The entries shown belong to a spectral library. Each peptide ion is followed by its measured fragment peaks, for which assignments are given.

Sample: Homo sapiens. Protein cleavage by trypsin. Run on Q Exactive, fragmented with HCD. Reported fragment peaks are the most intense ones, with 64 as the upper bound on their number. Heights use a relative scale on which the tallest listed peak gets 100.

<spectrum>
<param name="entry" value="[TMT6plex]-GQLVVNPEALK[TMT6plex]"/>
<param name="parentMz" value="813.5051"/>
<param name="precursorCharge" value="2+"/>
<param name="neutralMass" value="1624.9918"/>
<peakList>
<pt mz="110.07" intensity="14"/>
<pt mz="120.08" intensity="8"/>
<pt mz="136.08" intensity="13"/>
<pt mz="158.09" intensity="6"/>
<pt mz="173.15" intensity="6"/>
<pt mz="175.12" intensity="27"/>
<pt mz="175.16" intensity="6"/>
<pt mz="176.16" intensity="7"/>
<pt mz="186.15" intensity="5"/>
<pt mz="188.16" intensity="11"/>
<pt mz="224.10" intensity="6"/>
<pt mz="230.17" intensity="100" annotation="cleaved tag"/>
<pt mz="242.11" intensity="7"/>
<pt mz="248.18" intensity="9"/>
<pt mz="273.21" intensity="6"/>
<pt mz="274.19" intensity="33"/>
<pt mz="287.19" intensity="12" annotation="b1"/>
<pt mz="289.21" intensity="9"/>
<pt mz="301.21" intensity="16"/>
<pt mz="317.20" intensity="27"/>
<pt mz="376.28" intensity="43" annotation="y1"/>
<pt mz="387.26" intensity="9" annotation="a2"/>
<pt mz="388.28" intensity="10"/>
<pt mz="414.29" intensity="28"/>
<pt mz="415.25" intensity="28" annotation="b2"/>
<pt mz="416.27" intensity="13"/>
<pt mz="473.33" intensity="11"/>
<pt mz="482.78" intensity="8"/>
<pt mz="484.24" intensity="7"/>
<pt mz="485.36" intensity="7"/>
<pt mz="489.36" intensity="13" annotation="y2"/>
<pt mz="500.34" intensity="14" annotation="a3"/>
<pt mz="503.30" intensity="8"/>
<pt mz="513.36" intensity="51"/>
<pt mz="528.33" intensity="38" annotation="b3"/>
<pt mz="560.33" intensity="12"/>
<pt mz="560.40" intensity="16" annotation="y3"/>
<pt mz="599.41" intensity="8" annotation="a4"/>
<pt mz="626.45" intensity="25"/>
<pt mz="627.40" intensity="42" annotation="b4"/>
<pt mz="679.40" intensity="15"/>
<pt mz="707.39" intensity="32"/>
<pt mz="726.47" intensity="24" annotation="b5"/>
<pt mz="740.39" intensity="8"/>
<pt mz="757.42" intensity="18"/>
<pt mz="781.46" intensity="6"/>
<pt mz="782.95" intensity="10"/>
<pt mz="786.49" intensity="38" annotation="y5"/>
<pt mz="804.94" intensity="6"/>
<pt mz="840.52" intensity="29" annotation="b6"/>
<pt mz="842.46" intensity="10"/>
<pt mz="870.46" intensity="36"/>
<pt mz="900.54" intensity="17" annotation="y6"/>
<pt mz="920.48" intensity="7"/>
<pt mz="999.61" intensity="12" annotation="y7"/>
<pt mz="1067.57" intensity="5"/>
<pt mz="1111.56" intensity="7"/>
<pt mz="1124.58" intensity="8"/>
<pt mz="1211.59" intensity="15"/>
<pt mz="1310.68" intensity="8"/>
<pt mz="1397.69" intensity="8"/>
<pt mz="1468.83" intensity="12"/>
<pt mz="1469.74" intensity="22"/>
<pt mz="1472.75" intensity="18"/>
</peakList>
</spectrum>
How sure: 0.99